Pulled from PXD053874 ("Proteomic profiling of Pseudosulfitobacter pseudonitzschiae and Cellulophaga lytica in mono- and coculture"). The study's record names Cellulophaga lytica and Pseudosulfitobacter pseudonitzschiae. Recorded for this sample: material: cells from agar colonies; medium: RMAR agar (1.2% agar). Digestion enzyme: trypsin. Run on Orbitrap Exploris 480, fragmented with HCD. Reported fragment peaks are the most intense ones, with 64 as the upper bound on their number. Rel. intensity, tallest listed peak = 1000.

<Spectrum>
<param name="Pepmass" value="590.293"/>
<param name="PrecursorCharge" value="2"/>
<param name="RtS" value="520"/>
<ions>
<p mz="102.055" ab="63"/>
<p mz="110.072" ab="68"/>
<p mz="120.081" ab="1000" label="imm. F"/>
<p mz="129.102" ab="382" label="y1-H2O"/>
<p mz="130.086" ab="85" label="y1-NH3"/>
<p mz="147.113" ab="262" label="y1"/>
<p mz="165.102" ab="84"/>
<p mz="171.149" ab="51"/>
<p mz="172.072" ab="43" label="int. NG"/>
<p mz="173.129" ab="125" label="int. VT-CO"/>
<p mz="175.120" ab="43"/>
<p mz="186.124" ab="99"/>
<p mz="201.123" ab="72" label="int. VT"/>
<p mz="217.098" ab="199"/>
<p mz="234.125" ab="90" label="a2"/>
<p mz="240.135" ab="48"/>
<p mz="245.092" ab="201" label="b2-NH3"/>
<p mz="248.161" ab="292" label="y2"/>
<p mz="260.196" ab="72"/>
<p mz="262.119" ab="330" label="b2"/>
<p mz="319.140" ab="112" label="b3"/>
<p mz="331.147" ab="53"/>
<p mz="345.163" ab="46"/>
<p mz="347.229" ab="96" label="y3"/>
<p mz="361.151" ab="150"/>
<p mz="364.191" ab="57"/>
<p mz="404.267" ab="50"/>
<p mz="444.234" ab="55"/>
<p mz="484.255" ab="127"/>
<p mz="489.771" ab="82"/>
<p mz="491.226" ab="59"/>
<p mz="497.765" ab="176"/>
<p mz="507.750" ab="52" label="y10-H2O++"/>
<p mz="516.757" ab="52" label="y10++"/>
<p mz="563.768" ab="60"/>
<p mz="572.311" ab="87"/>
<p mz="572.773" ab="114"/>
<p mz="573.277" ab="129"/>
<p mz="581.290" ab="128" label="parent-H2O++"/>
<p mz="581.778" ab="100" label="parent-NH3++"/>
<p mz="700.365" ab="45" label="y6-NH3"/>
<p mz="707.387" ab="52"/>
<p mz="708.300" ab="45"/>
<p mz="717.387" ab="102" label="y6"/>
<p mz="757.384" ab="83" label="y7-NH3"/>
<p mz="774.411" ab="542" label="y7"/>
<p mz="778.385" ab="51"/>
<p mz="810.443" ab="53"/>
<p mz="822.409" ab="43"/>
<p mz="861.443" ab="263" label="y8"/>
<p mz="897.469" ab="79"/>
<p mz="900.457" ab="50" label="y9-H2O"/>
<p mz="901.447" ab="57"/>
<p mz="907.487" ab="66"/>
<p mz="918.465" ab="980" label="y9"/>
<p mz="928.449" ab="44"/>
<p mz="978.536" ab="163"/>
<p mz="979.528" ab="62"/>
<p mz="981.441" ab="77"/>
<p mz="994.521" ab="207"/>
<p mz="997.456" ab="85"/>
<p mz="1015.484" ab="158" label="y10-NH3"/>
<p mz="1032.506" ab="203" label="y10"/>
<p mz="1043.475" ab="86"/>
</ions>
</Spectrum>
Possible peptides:
- FNGSGQNQVTK | 99%
Chemical formula: C49H78N16O18 | Cleavages seen: 8 of 10 | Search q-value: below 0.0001 | Source protein: DUF1573 domain-containing protein (Celly_0128, F0RG03) | Residues: 115-125 | Protein's organism: Cellulophaga lytica | Neutral mass: 1178.571 Da | Residues whose order the peaks leave open: Q6-Q8